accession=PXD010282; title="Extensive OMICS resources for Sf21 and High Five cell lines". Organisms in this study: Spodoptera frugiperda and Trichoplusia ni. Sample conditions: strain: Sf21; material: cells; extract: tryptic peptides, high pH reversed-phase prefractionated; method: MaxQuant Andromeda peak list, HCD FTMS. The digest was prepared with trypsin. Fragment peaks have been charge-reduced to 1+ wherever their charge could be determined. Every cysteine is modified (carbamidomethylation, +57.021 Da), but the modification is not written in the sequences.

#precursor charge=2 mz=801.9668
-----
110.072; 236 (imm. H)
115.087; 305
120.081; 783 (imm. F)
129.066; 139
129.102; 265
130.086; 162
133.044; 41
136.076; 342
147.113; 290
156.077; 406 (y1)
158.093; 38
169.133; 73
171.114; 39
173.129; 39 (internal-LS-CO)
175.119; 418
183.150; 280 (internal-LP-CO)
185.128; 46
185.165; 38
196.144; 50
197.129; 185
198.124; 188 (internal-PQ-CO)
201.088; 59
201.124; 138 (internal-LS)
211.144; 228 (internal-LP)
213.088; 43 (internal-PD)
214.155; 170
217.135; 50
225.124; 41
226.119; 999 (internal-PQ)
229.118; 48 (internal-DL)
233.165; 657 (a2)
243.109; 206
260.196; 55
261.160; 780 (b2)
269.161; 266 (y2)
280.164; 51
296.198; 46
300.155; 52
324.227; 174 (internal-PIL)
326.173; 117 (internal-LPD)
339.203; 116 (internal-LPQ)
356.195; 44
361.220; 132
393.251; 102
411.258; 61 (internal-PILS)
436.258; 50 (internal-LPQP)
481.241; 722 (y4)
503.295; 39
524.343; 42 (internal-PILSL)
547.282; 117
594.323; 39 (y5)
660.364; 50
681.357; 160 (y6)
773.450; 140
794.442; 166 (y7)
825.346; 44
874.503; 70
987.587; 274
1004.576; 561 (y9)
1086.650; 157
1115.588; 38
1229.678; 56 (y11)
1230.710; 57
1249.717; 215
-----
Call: LFLPQPILSLPDLH, probability 0.99
Modifications: none | Formula: C78H123N17O19 | Calculated mass: 1601.9181 Da | Precursor mass error: +0.6 ppm | Cleavages seen: 9 of 13 | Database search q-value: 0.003 | Measured neutral mass: 1601.919 Da | Order not fixed by the main ion series: L1-F2, P4-Q5, P6-I7, P11-D12